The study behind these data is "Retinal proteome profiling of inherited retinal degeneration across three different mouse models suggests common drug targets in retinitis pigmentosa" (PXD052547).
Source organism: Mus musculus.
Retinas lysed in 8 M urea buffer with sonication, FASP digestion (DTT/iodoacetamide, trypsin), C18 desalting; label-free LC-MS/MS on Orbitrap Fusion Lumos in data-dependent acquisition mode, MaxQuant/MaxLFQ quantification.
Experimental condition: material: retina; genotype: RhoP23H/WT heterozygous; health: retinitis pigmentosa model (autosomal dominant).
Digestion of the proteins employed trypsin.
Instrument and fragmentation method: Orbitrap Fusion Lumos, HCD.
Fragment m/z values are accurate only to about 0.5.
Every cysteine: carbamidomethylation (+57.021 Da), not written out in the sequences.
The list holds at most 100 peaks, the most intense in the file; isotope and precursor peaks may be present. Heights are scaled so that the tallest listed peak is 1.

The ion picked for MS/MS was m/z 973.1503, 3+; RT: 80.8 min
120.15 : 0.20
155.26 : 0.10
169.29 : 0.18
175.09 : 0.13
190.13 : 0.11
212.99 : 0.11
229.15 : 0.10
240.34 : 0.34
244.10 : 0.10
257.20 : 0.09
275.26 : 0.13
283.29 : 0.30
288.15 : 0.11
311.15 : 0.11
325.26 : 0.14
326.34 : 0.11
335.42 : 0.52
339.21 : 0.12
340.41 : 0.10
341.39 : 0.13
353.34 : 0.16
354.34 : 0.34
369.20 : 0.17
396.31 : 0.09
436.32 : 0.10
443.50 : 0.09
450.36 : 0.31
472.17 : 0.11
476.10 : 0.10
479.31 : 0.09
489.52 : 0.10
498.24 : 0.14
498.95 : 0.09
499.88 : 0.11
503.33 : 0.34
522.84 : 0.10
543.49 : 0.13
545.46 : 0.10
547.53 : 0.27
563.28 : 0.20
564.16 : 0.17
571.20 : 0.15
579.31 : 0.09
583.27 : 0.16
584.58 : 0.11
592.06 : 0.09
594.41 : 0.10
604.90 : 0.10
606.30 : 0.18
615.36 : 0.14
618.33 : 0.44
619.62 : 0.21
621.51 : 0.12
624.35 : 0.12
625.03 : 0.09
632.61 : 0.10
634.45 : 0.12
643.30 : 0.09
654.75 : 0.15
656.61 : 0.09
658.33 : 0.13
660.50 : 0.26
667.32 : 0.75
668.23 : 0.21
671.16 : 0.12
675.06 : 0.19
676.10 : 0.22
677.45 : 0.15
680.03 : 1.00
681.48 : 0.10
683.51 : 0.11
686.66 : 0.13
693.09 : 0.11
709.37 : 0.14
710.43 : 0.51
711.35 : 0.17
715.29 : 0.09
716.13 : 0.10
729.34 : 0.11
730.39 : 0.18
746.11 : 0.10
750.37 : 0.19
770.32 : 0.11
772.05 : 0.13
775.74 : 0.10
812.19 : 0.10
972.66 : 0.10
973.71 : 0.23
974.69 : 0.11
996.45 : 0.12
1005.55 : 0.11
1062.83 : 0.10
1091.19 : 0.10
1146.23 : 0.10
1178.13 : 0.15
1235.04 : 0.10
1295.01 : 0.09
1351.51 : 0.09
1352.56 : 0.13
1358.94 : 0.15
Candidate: RMPGTDAPGIPAALAFGSQVSDTLLDCR isolated at M+1
P(correct): 0.80
Lower-ranked matches: RMPGTDAPGIPAALAFGSQ[Deamidated]VSDTLLDCR (0.10)
The 1 Da shift has two readings: isotope or deamidation.
Species: Mus musculus
Peak labels (top candidate): y1 at 175.09 | y2 at 335.42 | y3 at 450.36 | y4 at 563.28 | b2 at 288.15 | b5 at 543.49 | b7 at 729.34 | b10 at 996.45 | b10 2+ at 498.95 | b11 2+ at 547.53 | b13 2+ at 618.33 | b14 2+ at 675.06 | b15 2+ at 710.43 | b6 or y5-H2O at 658.33 | F immonium at 120.15